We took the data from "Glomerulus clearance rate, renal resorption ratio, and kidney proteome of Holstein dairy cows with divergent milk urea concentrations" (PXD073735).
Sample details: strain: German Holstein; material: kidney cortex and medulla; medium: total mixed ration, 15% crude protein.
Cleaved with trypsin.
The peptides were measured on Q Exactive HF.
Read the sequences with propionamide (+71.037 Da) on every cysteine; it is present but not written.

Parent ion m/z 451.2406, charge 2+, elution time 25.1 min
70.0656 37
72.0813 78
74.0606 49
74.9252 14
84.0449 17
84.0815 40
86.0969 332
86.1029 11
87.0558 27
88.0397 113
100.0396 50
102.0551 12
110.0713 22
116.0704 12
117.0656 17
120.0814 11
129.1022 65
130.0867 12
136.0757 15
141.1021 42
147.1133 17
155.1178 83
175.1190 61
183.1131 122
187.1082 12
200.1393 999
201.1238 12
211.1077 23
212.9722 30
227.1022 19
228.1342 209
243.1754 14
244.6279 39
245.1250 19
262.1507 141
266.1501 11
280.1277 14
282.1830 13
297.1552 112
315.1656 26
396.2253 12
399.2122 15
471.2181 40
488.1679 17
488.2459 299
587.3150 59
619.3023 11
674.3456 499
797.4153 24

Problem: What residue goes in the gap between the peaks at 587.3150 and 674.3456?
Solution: A difference of 87.0306 is observed; it matches serine (S), residue mass 87.0320.

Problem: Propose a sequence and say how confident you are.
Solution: {"NISVPESR": "99%"}

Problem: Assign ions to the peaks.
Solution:
ion	m/z
imm(P)	70.0656
imm(V)	72.0813
imm(E-H2O)	84.0449
imm(L/I)	86.0969
a1	87.0558
imm(E)	102.0551
y1	175.1190
int IS-H2O	183.1131
int SV	187.1082
a2	200.1393
int IS	201.1238
b2-NH3	211.1077
int PE	227.1022
b2	228.1342
y4++	244.6279
y2-NH3	245.1250
y2	262.1507
b3-H2O	297.1552
b3	315.1656
b4-H2O	396.2253
y4-NH3	471.2181
y4	488.2459
y5	587.3150
y6	674.3456

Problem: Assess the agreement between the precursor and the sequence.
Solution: The m/z should be 451.2405 in theory, so the error is +0.2 ppm.

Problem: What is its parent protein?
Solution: Large ribosomal subunit protein mL44 (MRPL44, Q2KIS2), residues 249 to 256.